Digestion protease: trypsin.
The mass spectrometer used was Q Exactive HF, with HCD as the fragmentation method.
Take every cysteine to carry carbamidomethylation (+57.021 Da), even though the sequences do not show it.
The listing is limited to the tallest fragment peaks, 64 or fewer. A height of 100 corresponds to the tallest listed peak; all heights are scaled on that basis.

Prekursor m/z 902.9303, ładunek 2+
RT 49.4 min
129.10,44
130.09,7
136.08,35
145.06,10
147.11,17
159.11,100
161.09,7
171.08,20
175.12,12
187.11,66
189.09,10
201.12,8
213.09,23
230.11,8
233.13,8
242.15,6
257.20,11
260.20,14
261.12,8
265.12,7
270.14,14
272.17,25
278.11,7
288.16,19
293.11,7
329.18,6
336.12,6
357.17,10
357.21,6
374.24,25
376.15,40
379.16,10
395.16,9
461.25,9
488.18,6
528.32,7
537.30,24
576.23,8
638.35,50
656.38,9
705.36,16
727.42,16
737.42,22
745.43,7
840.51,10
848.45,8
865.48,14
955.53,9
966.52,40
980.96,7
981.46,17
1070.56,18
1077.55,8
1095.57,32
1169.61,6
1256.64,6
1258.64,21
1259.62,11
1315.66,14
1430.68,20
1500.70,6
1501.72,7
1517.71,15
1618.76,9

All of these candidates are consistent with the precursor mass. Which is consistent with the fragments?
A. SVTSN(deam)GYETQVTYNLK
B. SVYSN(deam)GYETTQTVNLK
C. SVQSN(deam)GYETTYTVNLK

Candidate A.

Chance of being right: 99%
Annotated peaks: 147.11 is y1+ | 260.20 is y2+ | 374.24 is y3+ | 537.30 is y4+ | 638.35 is y5+ | 737.42 is y6+ | 865.48 is y7+ | 966.52 is y8+ | 1095.57 is y9+ | 1258.64 is y10+ | 1315.66 is y11+ | 1430.68 is y12+ | 1517.71 is y13+ | 1618.76 is y14+ | 187.11 is b2+ | 288.16 is b3+ | 129.10 is y1-H2O+ | 130.09 is y1-NH3+ | 357.21 is y3-NH3+ | 848.45 is y7-NH3+ | 1077.55 is y9-H2O+ | 1500.70 is y13-NH3+ | 270.14 is b3-H2O+ | 159.11 is a2+ | 161.09 is int. TS-CO | 171.08 is int. TS-H2O | 189.09 is int. TS | 201.12 is int. VT | 230.11 is int. TQ | 265.12 is int. TY | 278.11 is int. YN | 293.11 is int. YE | 329.18 is int. TQV | 336.12 is int. N(deam)GY | 379.16 is int. TYN | 136.08 is imm Y